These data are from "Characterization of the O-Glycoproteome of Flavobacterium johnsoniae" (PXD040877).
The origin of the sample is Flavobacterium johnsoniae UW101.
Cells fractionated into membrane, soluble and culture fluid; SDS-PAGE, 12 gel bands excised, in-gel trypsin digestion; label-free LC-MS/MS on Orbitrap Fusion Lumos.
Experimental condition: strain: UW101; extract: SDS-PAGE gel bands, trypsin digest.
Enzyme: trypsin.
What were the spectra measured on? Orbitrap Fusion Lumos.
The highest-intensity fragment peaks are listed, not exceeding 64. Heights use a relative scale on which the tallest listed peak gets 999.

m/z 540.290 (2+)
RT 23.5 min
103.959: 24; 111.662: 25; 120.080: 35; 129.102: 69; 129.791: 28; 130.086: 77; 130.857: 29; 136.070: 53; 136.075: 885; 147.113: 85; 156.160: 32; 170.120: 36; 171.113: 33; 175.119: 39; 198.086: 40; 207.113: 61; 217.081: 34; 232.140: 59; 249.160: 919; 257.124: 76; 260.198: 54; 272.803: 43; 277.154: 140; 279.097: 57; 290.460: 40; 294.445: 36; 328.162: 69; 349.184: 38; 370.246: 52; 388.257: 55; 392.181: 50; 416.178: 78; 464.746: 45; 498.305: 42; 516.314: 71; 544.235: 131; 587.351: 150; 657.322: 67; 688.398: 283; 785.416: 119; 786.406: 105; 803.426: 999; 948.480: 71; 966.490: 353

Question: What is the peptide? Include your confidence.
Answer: {"LYDTAQQIK": 0.99}

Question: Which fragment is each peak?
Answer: y1-H2O 129.102, y1-NH3 130.086, immonium Y 136.075, y1 147.113, internal DT 217.081, a2 249.160, internal QQ 257.124, y2 260.198, b2 277.154, internal YD 279.097, internal AQQ 328.162, y3-H2O 370.246, y3 388.257, b3 392.181, internal DTAQ 416.178, y4-H2O 498.305, y4 516.314, y5 587.351, y6 688.398, y7-H2O 785.416, y7-NH3 786.406, y7 803.426, y8-H2O 948.480, y8 966.490

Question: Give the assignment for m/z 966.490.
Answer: For m/z 966.490, the assignment is y8: the last 8 residues (YDTAQQIK), charge 1+.

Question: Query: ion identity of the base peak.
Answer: The ion at m/z 803.426 is y7, corresponding to the last 7 residues (DTAQQIK), charge 1+.

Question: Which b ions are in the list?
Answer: b2 and b3.